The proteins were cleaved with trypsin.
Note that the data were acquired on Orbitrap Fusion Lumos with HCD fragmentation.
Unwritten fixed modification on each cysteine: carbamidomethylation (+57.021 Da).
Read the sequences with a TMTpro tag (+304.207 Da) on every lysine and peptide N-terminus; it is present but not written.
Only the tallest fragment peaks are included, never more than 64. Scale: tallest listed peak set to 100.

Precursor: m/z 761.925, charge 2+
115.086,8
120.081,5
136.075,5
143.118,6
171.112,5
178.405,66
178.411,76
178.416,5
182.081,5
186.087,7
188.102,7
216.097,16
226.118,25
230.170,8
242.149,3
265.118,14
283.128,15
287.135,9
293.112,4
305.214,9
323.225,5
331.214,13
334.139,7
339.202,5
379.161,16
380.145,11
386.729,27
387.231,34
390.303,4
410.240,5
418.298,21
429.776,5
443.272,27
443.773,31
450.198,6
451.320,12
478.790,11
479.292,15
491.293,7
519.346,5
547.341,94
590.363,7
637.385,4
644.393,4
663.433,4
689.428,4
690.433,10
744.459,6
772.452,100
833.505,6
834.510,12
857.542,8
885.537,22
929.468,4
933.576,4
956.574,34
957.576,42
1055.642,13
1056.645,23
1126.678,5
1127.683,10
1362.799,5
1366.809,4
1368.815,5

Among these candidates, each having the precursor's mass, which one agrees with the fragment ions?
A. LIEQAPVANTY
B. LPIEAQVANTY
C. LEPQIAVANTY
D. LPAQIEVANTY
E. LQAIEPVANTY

C, that is, LEPQIAVANTY. The b and y ions that match come to 6 for A, 6 for B, 10 for C, 6 for D and 6 for E.

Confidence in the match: 99%
Fragment ions:
ion	m/z
immonium Y	136.075
y1	182.081
int. AVA	242.149
y2-H2O	265.118
y2	283.128
int. ANT	287.135
tag ion	305.214
int. PQI	339.202
y3-H2O	379.161
y3-NH3	380.145
a1	390.303
int. PQIA	410.240
b1	418.298
y4-H2O	450.198
a2	519.346
b2	547.341
b3	644.393
a4	744.459
b4	772.452
a5	857.542
b5	885.537
b6	956.574
b7	1055.642
b8	1126.678